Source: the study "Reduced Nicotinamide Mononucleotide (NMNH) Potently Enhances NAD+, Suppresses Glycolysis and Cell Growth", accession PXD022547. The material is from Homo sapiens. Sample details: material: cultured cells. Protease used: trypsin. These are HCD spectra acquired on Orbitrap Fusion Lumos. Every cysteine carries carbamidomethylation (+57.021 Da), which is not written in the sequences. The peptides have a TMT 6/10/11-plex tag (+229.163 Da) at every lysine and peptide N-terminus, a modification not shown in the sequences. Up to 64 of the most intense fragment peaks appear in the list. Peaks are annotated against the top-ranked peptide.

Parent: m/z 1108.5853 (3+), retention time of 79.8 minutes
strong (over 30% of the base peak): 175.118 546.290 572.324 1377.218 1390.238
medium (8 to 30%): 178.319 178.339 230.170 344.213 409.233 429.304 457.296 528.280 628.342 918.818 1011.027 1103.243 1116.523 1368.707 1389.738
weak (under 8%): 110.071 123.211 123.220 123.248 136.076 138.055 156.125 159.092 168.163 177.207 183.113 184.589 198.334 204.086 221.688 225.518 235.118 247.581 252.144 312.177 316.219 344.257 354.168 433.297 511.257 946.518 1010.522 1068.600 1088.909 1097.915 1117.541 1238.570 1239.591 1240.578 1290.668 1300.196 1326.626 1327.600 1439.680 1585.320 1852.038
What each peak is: 175.118 y1, 312.177 y2, 409.233 y3, 546.290 y4, 1116.523 y10, 1010.522 y16++, 344.213 b1, 457.296 b2, 572.324 b3, 1389.738 b21++, 528.280 y4-H2O, 316.219 a1, 429.304 a2, 235.118 int. HP, 110.071 imm. H, 230.170 tag ion
Rank 1: NLDPFLLFDEFKGGRPGGFPDHPHR
Assignment confidence: 90%
Elemental formula: C149[13C]8H229N39[15N]2O39
Bonds covered: 9 of 24
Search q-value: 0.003
Source protein: Pirin (PIR, O00625)
Protein's organism: Homo sapiens
Measured neutral mass: 3322.734 Da
Stretches of unproven order: P4-D9, E10-R15, P16-D21